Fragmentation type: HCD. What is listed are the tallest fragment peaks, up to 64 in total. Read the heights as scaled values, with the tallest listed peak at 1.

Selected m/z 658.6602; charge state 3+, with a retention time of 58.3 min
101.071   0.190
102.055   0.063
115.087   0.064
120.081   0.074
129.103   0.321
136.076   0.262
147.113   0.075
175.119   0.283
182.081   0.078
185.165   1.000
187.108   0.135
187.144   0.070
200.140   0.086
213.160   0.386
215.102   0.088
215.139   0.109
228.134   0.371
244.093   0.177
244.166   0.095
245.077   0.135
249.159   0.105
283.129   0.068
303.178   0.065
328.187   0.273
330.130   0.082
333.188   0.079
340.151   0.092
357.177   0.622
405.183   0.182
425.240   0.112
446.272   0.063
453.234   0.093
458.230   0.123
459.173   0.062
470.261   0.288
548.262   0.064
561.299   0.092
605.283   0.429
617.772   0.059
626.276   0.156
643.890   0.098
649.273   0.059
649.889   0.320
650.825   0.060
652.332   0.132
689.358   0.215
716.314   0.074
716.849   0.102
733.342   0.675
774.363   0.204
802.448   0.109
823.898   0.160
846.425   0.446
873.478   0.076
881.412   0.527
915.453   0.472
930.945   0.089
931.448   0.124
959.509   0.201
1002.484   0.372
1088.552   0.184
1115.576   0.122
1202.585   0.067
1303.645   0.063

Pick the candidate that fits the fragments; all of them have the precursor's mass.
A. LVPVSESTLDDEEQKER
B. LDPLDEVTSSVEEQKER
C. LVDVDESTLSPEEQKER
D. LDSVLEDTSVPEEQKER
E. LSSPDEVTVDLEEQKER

It's C: LVDVDESTLSPEEQKER. Ion types: b and y; matched: 5 for A, 3 for B, 15 for C, 6 for D and 3 for E.

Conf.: 98%
Peak annotations: [(175.119, "y1"), (689.358, "y5"), (915.453, "y7"), (458.230, "y7^2"), (1002.484, "y8"), (1115.576, "y9"), (1303.645, "y11"), (652.332, "y11^2"), (716.849, "y12^2"), (774.363, "y13^2"), (823.898, "y14^2"), (881.412, "y15^2"), (930.945, "y16^2"), (213.160, "b2"), (328.187, "b3"), (185.165, "a2"), (330.130, "DVD internal"), (459.173, "DVDE internal"), (101.071, "imm. Q"), (102.055, "imm. E"), (931.448, "y16^2 13C")]
Likely interfering peptide: INELIQGNMQR (2+, m/z 658.34): b2 228.134, y2 303.178, b3 357.177, b4 470.261, y4 548.262, y5 605.283, y6 733.342, y7 846.425, y8 959.509, y9 1088.552